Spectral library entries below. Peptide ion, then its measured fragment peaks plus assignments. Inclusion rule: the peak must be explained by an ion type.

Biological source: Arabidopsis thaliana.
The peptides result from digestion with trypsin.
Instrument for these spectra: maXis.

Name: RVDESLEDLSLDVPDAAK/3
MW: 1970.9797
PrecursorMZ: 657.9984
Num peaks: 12
314.206 27 LSL internal
500.240 41 b4+
501.266 92 y5+
600.337 60 y6+
700.361 94 b6+
715.357 78 y7+
828.443 54 y8+
829.405 28 b7+
833.390 28 b15-H2O++
915.478 75 y9+
927.400 28 b8-NH3+
944.432 100 b8+
How sure: 99%